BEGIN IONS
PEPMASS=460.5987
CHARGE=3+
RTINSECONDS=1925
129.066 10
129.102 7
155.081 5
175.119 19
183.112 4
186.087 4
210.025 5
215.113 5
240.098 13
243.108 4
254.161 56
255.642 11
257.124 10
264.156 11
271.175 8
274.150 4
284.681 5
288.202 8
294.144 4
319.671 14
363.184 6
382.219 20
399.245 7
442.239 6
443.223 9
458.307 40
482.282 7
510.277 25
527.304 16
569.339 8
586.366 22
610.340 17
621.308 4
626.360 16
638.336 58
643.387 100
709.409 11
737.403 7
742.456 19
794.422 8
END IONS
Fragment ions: y1 at 175.12; int(GQ) at 186.09; int(GQG) at 243.11; b2 at 254.16; b4²⁺ at 255.64; int(QQ) at 257.12; y2-NH3 at 271.18; y2 at 288.20; b5²⁺ at 319.67; b3 at 382.22; y4 at 458.31; a4 at 482.28; b4 at 510.28; y5-NH3 at 569.34; y5 at 586.37; a5 at 610.34; b5-NH3 at 621.31; y6-NH3 at 626.36; b5 at 638.34; y6 at 643.39; a6 at 709.41; b6 at 737.40; y7 at 742.46; b7 at 794.42
Best candidate: RPQQQVGQGIIR
Probability: 0.99
Other contenders: none in contention
Mods: none
Formula: C58H102N22O17
Calculated mass: 1378.7793 Da
Error: -3.7 ppm
Share of listed intensity explained: 81%
Backbone bonds with an ion: 9 of 11
Protein: BnaCnng28630D protein (BnaCnng28630D, A0A078J095)
Protein's organism: Brassica napus
Neutral mass: 1378.774 Da
Order not shown by the fragments: R1-P2, G9-I10

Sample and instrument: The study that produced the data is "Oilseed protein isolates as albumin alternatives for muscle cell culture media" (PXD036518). Experimental condition: organism: Brassica napus; material: rapeseed protein isolate; extract: alkaline extraction, acid precipitation, soluble at pH 7.2, ultrafiltration 3 kDa. Proteolysis was carried out with trypsin. Instrument used: Orbitrap Exploris 480. Fragmentation used: HCD.